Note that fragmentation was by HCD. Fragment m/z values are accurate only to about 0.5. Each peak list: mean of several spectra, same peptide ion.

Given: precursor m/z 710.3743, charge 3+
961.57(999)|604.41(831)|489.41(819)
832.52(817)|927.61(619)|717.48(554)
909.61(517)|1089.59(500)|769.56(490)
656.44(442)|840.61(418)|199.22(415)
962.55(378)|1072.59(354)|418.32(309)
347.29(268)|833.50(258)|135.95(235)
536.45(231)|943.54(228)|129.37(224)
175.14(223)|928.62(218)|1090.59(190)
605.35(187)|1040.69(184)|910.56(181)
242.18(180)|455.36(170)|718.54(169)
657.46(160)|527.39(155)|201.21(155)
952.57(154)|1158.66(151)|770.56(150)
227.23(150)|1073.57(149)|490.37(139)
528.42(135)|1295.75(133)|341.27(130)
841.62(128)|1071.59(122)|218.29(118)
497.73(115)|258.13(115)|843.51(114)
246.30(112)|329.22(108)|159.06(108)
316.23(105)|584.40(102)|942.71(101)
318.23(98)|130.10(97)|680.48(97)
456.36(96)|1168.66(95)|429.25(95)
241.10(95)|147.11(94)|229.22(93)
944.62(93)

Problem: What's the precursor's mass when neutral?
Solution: Take the m/z, subtract 1.00728, multiply what remains by 3, and you get 2128.101 Da.

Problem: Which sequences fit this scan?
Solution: {"KLVDAEIASLQEDLDAATAR": "very high"}

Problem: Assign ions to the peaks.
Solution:
961.57: y9
604.41: y6
489.41: y5
832.52: y8
927.61: b9
717.48: y7
909.61: b9-H2O
1089.59: y10
769.56: b7
656.44: b6
840.61: b8
962.55: y9+i
418.32: y4
347.29: y3
833.50: y8+i
536.45: y10-H2O^2
943.54: y9-H2O
175.14: y1
928.62: b9+i
1090.59: y10+i
605.35: y6+i
1040.69: b10
242.18: b2
718.54: y7+i
657.46: b6+i
527.39: b5
770.56: b7+i
490.37: y5+i
341.27: b3
841.62: b8+i
1071.59: y10-H2O
246.30: y2
942.71: b18^2
1168.66: b11

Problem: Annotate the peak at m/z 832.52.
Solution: The peak at m/z 832.52 belongs to y8, i.e. the last 8 residues (DLDAATAR), charge 1+.

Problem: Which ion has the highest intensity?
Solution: m/z 961.57 is labelled y9, which refers to the last 9 residues (EDLDAATAR), charge 1+.

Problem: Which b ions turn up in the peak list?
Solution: b2, b3, b5, b6, b7, b8, b9, b10, b11 and b18.